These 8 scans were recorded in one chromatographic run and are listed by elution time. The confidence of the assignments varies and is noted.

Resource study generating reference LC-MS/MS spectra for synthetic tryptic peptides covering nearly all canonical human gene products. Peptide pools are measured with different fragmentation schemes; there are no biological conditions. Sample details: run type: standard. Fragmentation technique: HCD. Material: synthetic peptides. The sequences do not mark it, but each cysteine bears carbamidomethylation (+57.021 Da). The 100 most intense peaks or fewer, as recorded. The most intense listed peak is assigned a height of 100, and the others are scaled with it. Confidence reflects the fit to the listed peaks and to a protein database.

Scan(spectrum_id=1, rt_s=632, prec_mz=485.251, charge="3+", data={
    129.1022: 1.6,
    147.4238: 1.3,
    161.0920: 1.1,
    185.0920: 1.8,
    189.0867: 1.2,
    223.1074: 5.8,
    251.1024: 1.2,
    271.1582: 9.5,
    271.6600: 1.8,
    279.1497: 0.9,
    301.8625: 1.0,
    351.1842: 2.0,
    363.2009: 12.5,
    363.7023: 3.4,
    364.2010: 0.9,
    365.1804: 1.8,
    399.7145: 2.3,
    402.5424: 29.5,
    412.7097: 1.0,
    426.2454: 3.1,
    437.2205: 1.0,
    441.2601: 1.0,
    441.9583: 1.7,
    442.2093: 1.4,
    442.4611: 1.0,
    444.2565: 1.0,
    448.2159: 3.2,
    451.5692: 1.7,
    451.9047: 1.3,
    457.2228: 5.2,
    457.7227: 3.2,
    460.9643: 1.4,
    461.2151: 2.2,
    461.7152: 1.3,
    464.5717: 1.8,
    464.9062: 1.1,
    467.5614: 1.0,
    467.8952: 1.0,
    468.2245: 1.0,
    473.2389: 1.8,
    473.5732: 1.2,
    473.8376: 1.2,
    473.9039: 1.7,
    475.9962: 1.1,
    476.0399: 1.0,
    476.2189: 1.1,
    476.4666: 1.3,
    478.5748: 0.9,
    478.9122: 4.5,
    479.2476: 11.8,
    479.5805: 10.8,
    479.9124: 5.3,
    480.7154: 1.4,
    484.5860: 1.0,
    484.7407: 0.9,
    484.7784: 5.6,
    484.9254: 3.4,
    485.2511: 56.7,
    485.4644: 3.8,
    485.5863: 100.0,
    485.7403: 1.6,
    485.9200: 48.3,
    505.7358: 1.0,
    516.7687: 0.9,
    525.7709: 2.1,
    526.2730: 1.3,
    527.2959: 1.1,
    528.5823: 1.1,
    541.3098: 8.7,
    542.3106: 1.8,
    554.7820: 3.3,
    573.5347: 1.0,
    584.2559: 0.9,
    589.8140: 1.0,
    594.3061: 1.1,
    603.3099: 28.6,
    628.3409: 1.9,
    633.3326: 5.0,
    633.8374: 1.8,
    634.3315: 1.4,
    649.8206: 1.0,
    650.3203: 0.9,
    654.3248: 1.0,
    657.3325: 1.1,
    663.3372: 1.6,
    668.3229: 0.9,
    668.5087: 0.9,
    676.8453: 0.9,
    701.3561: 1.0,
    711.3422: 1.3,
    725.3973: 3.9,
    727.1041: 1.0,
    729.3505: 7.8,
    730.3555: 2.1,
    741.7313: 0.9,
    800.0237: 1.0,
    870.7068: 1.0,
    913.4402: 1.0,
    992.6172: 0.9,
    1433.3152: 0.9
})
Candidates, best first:
1. TSSKSTHPSPPTAR | secure
Mods: none; Measured neutral mass: 1452.731 Da
Peaks accounted for: 485.59 prec^3 13C, 485.25 prec^3, 485.92 prec^3 13C2, 363.20 y7^2, 479.25 prec-H2O^3, 479.58 prec-H2O^3 13C, 271.16 y5^2, 541.31 y5, 729.35 b7, 479.91 prec-H2O^3 13C2, 457.22 b9^2, 633.33 y12^2, 725.40 y7, 363.70 y7^2 13C, 448.22 b9-H2O^2, 457.72 b9^2 13C, 426.25 y4-H2O, 525.77 y10^2, 730.36 b7 13C, 628.34 y6, 271.66 y5^2 13C, 473.24 b5-H2O, 633.84 y12^2 13C, 365.18 b7^2, 542.31 y5 13C, 451.57 y13^3, 526.27 y10^2 13C, 451.90 y13^3 13C, 711.34 b7-H2O, 189.09 b2, 161.09 a2, 589.81 y11^2, 444.26 y4, 701.36 a7, 913.44 b9, 516.77 y10-H2O^2, 676.85 y13^2, 364.20 y7^2 13C2

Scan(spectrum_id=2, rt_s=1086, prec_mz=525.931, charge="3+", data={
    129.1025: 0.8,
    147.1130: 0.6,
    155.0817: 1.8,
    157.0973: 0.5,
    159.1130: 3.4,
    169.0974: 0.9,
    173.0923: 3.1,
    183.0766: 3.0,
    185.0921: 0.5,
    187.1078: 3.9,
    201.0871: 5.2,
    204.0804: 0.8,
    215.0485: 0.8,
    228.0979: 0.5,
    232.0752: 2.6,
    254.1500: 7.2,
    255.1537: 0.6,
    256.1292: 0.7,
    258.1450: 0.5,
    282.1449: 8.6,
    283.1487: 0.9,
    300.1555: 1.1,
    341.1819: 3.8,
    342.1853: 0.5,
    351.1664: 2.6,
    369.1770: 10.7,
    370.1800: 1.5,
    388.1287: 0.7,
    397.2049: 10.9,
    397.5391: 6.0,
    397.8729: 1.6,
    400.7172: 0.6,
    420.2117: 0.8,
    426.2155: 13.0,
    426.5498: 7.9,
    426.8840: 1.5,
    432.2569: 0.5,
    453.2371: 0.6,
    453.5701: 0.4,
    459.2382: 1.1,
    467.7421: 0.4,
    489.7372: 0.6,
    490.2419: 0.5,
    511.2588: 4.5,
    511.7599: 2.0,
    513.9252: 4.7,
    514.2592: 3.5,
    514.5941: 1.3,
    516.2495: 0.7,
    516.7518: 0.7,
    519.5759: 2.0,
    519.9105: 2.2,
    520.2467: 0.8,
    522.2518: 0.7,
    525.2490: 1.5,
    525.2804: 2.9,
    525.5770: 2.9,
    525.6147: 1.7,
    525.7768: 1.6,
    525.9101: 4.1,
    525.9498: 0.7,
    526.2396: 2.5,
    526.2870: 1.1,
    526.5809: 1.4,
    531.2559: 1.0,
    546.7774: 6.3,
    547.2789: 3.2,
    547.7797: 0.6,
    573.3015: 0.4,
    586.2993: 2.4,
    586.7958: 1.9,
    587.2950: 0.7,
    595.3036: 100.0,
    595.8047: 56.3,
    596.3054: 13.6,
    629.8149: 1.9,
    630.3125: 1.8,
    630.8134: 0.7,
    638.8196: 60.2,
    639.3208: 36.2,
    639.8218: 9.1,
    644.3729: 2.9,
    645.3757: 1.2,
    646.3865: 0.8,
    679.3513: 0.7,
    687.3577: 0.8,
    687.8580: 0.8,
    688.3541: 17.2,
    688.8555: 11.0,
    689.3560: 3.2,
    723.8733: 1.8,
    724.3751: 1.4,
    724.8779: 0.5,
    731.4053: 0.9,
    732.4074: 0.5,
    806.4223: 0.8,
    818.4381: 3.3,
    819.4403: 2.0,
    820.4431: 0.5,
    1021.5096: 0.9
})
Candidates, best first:
1. EAVSPASQCTLREK | probable
Mods: only the fixed ones; Measured neutral mass: 1574.771 Da
Peaks accounted for: 595.30 y10^2, 638.82 y11^2, 595.80 y10^2 13C, 639.32 y11^2 13C, 688.35 y12^2, 596.31 y10^2 13C2, 426.22 y11^3, 688.86 y12^2 13C, 369.18 b4-H2O, 639.82 y11^2 13C2, 282.14 b3-H2O, 426.55 y11^3 13C, 546.78 y9^2, 201.09 b2, 511.26 y8^2, 187.11 int VS, 159.11 int VS-CO, 689.36 y12^2 13C2, 547.28 y9^2 13C, 173.09 a2, 183.08 b2-H2O, 586.30 y10-H2O^2, 511.76 y8^2 13C, 629.81 y11-H2O^2, 586.80 y10-H2O^2 13C, 723.87 y13^2, 630.31 y11-H2O^2 13C, 426.88 y11^3 13C2, 370.18 b4-H2O 13C, 724.38 y13^2 13C, 300.16 b3, 459.24 y12^3, 1021.51 y8, 283.15 b3-H2O 13C, 169.10 int PA, 129.10 y1-H2O, 806.42 y6, 256.13 int SPA, 587.30 y10-H2O^2 13C2, 630.81 y11-H2O^2 13C2, 679.35 y12-H2O^2, 147.11 y1, 547.78 y9^2 13C2, 258.15 y2-H2O, 185.09 int SP, 157.10 int SP-CO, 724.88 y13^2 13C2, 432.26 y3, 467.74 y7^2

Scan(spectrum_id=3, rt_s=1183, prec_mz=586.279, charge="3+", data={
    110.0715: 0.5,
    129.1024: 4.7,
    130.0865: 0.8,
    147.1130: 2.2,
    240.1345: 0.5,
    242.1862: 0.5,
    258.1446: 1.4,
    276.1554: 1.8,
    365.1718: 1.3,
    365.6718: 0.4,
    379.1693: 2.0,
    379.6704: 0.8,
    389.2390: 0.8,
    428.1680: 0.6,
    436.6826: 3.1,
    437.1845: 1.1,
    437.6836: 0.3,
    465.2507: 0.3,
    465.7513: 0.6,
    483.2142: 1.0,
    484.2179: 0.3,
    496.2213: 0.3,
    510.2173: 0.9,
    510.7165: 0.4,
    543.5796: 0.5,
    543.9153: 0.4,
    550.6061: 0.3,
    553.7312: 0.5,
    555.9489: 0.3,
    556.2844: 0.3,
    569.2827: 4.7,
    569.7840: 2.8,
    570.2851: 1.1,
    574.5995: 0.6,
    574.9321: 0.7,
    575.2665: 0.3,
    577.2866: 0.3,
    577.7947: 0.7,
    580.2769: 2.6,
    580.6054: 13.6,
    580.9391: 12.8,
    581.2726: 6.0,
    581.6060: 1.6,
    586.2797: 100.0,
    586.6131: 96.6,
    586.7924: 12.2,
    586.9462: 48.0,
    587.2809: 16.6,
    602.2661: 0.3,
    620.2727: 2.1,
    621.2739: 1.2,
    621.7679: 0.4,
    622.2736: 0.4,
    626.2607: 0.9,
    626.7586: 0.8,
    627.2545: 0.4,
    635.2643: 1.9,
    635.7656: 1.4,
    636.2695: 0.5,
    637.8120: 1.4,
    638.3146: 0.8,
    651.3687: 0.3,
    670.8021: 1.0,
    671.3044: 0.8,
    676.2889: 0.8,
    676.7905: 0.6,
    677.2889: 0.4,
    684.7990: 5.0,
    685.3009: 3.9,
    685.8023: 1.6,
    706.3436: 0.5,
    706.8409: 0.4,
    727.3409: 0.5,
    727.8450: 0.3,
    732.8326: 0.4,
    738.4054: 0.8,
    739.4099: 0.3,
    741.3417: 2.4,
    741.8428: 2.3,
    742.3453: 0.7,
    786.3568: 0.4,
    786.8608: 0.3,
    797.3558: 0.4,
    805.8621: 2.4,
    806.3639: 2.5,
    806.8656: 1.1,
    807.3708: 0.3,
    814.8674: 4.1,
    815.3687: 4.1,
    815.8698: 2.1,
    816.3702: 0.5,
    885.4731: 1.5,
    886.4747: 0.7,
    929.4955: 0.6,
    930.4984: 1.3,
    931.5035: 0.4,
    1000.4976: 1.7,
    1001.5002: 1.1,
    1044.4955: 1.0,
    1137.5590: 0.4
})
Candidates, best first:
1. KGCHHHDFSYVIEK | secure
Mods: only the fixed ones; Measured neutral mass: 1755.815 Da
Peaks accounted for: 586.28 prec^3, 586.61 prec^3 13C, 586.95 prec^3 13C2, 587.28 prec^3 13C3, 580.61 prec-NH3^3, 580.94 prec-NH3^3 13C, 581.27 prec-NH3^3 13C2, 684.80 b11^2, 569.28 y9^2, 129.10 y1-H2O, 814.87 y13^2, 815.37 y13^2 13C, 685.30 b11^2 13C, 436.68 b7^2, 569.78 y9^2 13C, 580.28 prec-H2O^3, 806.36 b13^2 13C, 741.34 b12^2, 805.86 b13^2, 741.84 b12^2 13C, 147.11 y1, 815.87 y13^2 13C2, 620.27 b5, 379.17 b6^2, 635.26 b10^2, 276.16 y2, 1000.50 y8, 581.61 prec-NH3^3 13C3, 685.80 b11^2 13C2, 885.47 y7, 635.77 b10^2 13C, 637.81 y10^2, 258.14 y2-H2O, 621.27 b5 13C, 806.87 b13^2 13C2, 1001.50 y8 13C, 437.18 b7^2 13C, 570.29 y9^2 13C2, 483.21 b4, 510.22 b8^2, 626.26 b10-H2O^2, 638.31 y10^2 13C, 676.29 b11-NH3^2, 379.67 b6^2 13C, 738.41 y6, 389.24 y3, 626.76 b10-H2O^2 13C, 130.09 y1-NH3, 886.47 y7 13C, 742.35 b12^2 13C2, 676.79 b11-NH3^2 13C, 428.17 b7-NH3^2, 816.37 y13^2 13C3, 553.73 b9^2, 543.58 y13^3, 706.34 y11^2, 110.07 Imm-H, 636.27 b10^2 13C2, 510.72 b8^2 13C, 797.36 b13-NH3^2, 627.25 b10-H2O^2 13C2, 706.84 y11^2 13C, 786.36 y12^2, 543.92 y13^3 13C, 622.27 b5 13C2, 1137.56 y9, 677.29 b11-NH3^2 13C2, 732.83 b12-NH3^2, 437.68 b7^2 13C2, 786.86 y12^2 13C, 602.27 b5-H2O, 651.37 y5, 807.37 b13^2 13C3, 484.22 b4 13C, 739.41 y6 13C

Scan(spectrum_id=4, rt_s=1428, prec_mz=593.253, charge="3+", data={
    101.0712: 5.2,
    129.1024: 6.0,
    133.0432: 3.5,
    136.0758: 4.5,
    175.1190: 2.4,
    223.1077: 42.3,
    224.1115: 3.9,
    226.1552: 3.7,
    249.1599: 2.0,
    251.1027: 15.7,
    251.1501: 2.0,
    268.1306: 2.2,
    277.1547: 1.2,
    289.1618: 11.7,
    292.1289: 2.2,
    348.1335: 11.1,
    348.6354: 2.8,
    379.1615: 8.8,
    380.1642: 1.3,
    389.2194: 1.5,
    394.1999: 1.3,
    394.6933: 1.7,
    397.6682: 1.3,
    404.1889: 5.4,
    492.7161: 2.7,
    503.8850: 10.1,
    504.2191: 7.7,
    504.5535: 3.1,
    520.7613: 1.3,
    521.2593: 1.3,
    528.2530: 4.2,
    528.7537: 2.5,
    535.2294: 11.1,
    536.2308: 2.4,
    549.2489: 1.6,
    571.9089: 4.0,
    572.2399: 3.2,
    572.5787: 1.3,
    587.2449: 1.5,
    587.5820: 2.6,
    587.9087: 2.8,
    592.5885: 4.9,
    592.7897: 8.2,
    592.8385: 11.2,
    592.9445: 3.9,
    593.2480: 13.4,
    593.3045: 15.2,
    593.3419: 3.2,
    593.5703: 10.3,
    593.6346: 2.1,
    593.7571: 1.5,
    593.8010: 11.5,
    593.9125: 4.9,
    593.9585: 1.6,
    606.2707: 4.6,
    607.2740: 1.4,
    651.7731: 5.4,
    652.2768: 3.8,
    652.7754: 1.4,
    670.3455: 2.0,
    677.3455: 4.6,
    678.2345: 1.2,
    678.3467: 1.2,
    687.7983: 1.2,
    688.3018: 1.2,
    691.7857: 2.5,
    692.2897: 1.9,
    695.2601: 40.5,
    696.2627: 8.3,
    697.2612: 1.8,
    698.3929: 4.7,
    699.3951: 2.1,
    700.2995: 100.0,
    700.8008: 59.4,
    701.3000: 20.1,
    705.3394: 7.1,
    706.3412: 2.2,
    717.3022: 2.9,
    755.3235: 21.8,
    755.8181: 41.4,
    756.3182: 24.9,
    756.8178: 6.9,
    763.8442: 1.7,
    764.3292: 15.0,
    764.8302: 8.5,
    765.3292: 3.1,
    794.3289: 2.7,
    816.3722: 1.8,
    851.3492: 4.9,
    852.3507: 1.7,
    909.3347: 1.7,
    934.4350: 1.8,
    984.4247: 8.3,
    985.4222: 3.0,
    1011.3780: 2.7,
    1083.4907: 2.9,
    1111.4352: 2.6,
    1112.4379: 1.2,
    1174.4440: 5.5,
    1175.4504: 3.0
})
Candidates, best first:
1. SYQPKYCGVCMDNR | secure
Mods: only the fixed ones; Measured neutral mass: 1776.737 Da
Peaks accounted for: 700.30 y11^2, 700.80 y11^2 13C, 223.11 a2, 755.82 y12-NH3^2, 695.26 y5, 756.32 y12-NH3^2 13C, 755.32 y12-H2O^2, 701.30 y11^2 13C2, 251.10 b2, 764.33 y12^2, 289.16 y2, 348.13 y5^2, 535.23 y4, 379.16 b3, 764.83 y12^2 13C, 984.42 b8, 696.26 y5 13C, 705.34 int PKYCGV, 756.82 y12-NH3^2 13C2, 1174.44 y9, 404.19 y3, 651.77 y10^2, 101.07 Imm-Q, 851.35 y7, 606.27 int PKYCG, 136.08 Imm-Y, 224.11 a2 13C, 652.28 y10^2 13C, 226.16 int PK, 133.04 Imm-C(cam), 765.33 y12^2 13C2, 1175.45 y9 13C, 985.42 b8 13C, 1083.49 b9, 348.64 y5^2 13C, 794.33 y6, 492.72 b8^2, 1011.38 y8, 587.58 prec-NH3^3, 691.79 y11-NH3^2, 175.12 y1, 536.23 y4 13C, 292.13 int YQ, 706.34 int PKYCGV 13C, 692.29 y11-NH3^2 13C, 697.26 y5 13C2, 852.35 y7 13C, 549.25 int PKYC, 587.24 prec-H2O^3, 389.22 int PKY, 607.27 int PKYCG 13C, 652.78 y10^2 13C2, 397.67 y6^2, 380.16 b3 13C, 678.23 y5-NH3

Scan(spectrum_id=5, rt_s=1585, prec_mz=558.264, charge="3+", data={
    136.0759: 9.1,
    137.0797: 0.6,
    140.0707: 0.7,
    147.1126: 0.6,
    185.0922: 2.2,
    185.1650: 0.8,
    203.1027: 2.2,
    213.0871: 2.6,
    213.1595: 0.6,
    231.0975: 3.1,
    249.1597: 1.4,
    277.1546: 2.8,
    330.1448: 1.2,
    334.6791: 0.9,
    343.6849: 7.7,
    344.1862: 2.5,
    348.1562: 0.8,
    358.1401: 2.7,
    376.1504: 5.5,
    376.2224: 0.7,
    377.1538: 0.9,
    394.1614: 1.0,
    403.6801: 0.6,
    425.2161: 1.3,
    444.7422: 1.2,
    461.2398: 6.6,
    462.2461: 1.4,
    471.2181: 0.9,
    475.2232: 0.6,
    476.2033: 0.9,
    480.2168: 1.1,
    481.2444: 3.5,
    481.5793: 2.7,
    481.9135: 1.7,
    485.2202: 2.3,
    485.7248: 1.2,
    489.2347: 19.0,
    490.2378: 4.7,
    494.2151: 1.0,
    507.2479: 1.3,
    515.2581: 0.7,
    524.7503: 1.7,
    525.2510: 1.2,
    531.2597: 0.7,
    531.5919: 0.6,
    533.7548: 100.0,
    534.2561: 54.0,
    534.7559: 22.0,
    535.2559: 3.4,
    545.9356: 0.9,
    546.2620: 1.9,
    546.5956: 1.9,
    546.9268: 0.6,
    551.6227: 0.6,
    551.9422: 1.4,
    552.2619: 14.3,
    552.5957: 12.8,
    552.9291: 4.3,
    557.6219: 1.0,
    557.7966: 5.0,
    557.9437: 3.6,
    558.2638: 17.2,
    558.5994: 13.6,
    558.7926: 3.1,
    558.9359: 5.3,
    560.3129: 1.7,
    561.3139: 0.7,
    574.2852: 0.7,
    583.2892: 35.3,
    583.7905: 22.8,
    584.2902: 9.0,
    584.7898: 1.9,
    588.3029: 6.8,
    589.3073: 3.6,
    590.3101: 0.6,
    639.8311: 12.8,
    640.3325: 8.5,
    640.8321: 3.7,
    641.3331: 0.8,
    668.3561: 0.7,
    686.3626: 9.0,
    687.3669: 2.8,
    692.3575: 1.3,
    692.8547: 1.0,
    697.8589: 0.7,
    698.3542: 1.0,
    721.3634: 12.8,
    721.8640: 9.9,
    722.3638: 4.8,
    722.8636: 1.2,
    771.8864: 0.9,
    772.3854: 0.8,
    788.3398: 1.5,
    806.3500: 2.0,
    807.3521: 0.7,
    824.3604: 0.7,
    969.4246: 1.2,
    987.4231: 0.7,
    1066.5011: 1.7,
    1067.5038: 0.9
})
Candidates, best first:
1. ECGKTFTYPSAFHK | uncertain
Measured neutral mass: 1671.770 Da
Peaks accounted for: 558.26 prec^3, 552.26 prec-H2O^3, 558.60 prec^3 13C, 552.60 prec-H2O^3 13C, 136.08 Imm-Y, 686.36 y6, 343.68 y6^2, 558.94 prec^3 13C2, 552.93 prec-H2O^3 13C2, 687.37 y6 13C, 344.19 y6^2 13C, 806.35 b7-H2O, 692.36 y12^2, 425.22 y7^2, 969.42 b8-H2O, 692.85 y12^2 13C, 494.22 b8^2, 334.68 y6-H2O^2, 987.42 b8, 807.35 b7-H2O 13C, 824.36 b7, 668.36 y6-H2O, 137.08 Imm-Y 13C, 403.68 b7-H2O^2, 147.11 y1

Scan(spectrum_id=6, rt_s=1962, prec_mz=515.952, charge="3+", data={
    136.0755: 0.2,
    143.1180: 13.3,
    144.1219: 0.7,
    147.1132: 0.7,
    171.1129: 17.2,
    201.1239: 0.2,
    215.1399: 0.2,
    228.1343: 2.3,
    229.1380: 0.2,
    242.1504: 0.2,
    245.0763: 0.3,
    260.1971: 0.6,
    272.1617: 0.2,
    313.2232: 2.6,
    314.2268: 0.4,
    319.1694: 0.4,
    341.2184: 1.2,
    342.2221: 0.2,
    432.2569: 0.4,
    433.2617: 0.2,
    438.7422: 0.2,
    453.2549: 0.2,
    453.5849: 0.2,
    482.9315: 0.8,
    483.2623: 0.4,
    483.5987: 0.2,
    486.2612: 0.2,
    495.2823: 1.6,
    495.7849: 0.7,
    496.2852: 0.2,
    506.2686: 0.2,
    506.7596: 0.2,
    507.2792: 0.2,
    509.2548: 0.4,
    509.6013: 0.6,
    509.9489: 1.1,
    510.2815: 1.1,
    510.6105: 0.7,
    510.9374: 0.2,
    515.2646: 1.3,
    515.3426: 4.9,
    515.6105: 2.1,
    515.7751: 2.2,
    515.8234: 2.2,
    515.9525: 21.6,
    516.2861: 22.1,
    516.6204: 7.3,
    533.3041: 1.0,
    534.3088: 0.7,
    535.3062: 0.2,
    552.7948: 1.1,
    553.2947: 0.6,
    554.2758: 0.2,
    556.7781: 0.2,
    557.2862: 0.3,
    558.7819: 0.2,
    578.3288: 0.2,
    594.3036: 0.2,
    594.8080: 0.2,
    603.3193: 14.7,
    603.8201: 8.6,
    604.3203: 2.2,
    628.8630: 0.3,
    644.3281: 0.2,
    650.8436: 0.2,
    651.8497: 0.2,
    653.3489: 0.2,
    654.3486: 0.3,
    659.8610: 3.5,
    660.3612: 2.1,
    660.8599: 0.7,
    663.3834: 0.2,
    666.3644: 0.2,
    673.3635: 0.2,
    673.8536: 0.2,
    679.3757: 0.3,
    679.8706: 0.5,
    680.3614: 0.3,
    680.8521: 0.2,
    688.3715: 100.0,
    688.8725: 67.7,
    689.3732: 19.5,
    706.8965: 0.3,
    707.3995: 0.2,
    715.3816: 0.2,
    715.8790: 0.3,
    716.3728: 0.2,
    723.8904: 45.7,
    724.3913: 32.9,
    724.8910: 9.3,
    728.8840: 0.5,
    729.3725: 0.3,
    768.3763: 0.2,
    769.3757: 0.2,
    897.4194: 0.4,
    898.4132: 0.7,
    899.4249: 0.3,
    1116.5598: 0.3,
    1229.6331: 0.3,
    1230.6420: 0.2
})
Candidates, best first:
1. VAGITDLSRNCVIK | probable
Mods: only the fixed ones; Measured neutral mass: 1544.834 Da
Peaks accounted for: 688.37 y12^2, 688.87 y12^2 13C, 723.89 y13^2, 724.39 y13^2 13C, 516.29 prec^3 13C, 515.95 prec^3, 689.37 y12^2 13C2, 171.11 b2, 603.32 y10^2, 143.12 a2, 724.89 y13^2 13C2, 603.82 y10^2 13C, 516.62 prec^3 13C2, 659.86 y11^2, 313.22 a4, 228.13 b3, 604.32 y10^2 13C2, 660.36 y11^2 13C, 495.28 y8^2, 341.22 b4, 509.95 prec-H2O^3, 552.79 y9^2, 510.28 prec-H2O^3 13C, 482.93 y13^3, 495.78 y8^2 13C, 144.12 a2 13C, 147.11 y1, 660.86 y11^2 13C2, 553.29 y9^2 13C, 260.20 y2, 483.26 y13^3 13C, 314.23 a4 13C, 715.88 y13-NH3^2 13C, 594.81 y10-NH3^2, 272.16 int GIT, 715.38 y13-NH3^2, 483.60 y13^3 13C2, 496.29 y8^2 13C2, 229.14 b3 13C, 215.14 int IT, 438.74 y7^2, 242.15 int AGI, 201.12 int LS, 342.22 b4 13C

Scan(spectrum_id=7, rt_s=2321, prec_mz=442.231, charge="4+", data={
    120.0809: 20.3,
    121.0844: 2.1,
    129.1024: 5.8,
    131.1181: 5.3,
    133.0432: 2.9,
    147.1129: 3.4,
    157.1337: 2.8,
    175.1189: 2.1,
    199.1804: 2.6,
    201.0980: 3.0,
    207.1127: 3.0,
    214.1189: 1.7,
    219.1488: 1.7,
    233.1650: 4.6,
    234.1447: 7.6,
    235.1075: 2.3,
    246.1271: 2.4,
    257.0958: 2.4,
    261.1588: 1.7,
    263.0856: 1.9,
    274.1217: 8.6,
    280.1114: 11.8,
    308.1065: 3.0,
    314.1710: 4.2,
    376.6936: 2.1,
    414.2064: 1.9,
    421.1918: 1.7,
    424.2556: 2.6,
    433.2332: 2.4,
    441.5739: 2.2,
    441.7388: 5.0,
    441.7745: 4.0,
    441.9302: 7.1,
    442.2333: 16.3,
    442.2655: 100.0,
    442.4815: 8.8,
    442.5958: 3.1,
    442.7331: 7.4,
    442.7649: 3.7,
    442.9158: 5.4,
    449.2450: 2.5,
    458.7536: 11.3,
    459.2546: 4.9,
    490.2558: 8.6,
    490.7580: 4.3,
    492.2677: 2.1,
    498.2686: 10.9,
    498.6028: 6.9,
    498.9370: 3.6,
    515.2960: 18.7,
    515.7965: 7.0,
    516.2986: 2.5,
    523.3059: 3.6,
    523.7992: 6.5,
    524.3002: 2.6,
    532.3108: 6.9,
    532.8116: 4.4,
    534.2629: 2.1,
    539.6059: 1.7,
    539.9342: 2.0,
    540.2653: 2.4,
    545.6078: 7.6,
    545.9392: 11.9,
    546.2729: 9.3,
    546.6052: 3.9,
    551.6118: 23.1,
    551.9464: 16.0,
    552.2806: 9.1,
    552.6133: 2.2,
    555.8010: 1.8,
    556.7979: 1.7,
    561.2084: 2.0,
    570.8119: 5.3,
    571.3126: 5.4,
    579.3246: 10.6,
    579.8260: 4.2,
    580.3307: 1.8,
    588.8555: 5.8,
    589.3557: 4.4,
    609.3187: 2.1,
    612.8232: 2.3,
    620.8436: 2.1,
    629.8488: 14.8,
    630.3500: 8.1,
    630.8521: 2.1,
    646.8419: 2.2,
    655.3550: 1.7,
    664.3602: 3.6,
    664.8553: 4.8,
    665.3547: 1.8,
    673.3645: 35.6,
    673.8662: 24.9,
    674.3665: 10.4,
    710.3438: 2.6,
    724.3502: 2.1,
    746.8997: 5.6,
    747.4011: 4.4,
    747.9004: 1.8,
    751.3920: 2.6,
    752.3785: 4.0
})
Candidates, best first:
1. ICFSTQIIRHFESK | secure
Mods: only the fixed ones; Measured neutral mass: 1764.895 Da
Peaks accounted for: 673.36 y11^2, 673.87 y11^2 13C, 551.61 y13^3, 120.08 Imm-F, 515.30 y8^2, 442.23 prec^4, 551.95 y13^3 13C, 629.85 y10^2, 280.11 int CF-CO, 458.75 y7^2, 498.27 y12^3, 579.32 y9^2, 674.37 y11^2 13C2, 552.28 y13^3 13C2, 442.48 prec^4 13C, 274.12 b2, 630.35 y10^2 13C, 234.14 y2, 442.73 prec^4 13C2, 515.80 y8^2 13C, 498.60 y12^3 13C, 129.10 y1-H2O, 746.90 y12^2, 571.31 y9-NH3^2 13C, 570.81 y9-NH3^2, 459.25 y7^2 13C, 664.86 y11-NH3^2, 747.40 y12^2 13C, 579.83 y9^2 13C, 664.36 y11-H2O^2, 498.94 y12^3 13C2, 147.11 y1, 207.11 int FS-CO, 308.11 int CF, 133.04 Imm-C(cam), 516.30 y8^2 13C2, 449.25 y11^3, 246.13 a2, 235.11 int FS, 552.61 y13^3 13C3, 121.08 Imm-F 13C, 630.85 y10^2 13C2, 620.84 y10-H2O^2, 747.90 y12^2 13C2, 665.35 y11-NH3^2 13C, 580.33 y9^2 13C2, 421.19 b3

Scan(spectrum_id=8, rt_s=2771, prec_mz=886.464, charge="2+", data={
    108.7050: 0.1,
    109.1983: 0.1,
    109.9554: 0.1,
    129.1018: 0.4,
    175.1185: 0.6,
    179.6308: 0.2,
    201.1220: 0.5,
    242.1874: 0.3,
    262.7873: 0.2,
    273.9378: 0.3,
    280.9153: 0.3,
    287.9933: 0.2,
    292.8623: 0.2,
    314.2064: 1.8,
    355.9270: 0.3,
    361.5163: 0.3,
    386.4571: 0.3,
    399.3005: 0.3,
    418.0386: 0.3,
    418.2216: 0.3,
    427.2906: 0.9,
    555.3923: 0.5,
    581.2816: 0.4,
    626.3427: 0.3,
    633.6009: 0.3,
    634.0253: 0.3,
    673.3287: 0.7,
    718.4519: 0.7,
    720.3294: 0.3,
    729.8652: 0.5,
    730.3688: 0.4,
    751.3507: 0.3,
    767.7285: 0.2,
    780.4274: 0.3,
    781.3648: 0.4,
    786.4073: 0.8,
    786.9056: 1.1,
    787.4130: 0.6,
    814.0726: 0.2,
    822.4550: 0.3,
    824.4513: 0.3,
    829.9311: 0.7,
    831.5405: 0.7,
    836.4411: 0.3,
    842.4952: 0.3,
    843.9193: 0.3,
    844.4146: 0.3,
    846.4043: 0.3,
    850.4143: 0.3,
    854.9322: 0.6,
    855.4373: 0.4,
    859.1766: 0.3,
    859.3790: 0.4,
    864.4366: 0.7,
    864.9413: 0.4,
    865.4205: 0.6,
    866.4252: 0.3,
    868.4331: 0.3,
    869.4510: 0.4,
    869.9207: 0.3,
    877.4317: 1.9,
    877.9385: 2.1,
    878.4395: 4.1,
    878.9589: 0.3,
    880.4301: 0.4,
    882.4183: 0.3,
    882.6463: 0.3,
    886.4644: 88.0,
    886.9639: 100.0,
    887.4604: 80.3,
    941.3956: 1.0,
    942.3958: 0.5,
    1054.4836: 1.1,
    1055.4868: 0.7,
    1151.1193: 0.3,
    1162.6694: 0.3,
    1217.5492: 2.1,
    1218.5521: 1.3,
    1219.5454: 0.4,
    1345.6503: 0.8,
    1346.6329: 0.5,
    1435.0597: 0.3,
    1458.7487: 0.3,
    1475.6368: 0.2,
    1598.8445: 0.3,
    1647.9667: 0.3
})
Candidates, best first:
1. TVLLKYLCAEYGWR | secure
Mods: only the fixed ones; Measured neutral mass: 1770.913 Da
Peaks accounted for: 886.96 prec^2 13C, 886.46 prec^2, 887.46 prec^2 13C2, 1217.55 y9, 314.21 b3, 1218.55 y9 13C, 1054.48 y8, 786.91 y12^2 13C, 941.40 y7, 427.29 b4, 1345.65 y10, 786.41 y12^2, 718.45 b6, 673.33 y10^2, 831.54 b7, 1055.49 y8 13C, 787.41 y12^2 13C2, 175.12 y1, 729.87 y11^2, 201.12 b2, 942.40 y7 13C, 555.39 b5, 730.37 y11^2 13C, 781.36 y6, 1219.55 y9 13C2, 581.28 y4, 399.30 a4, 1458.75 y11, 418.22 y3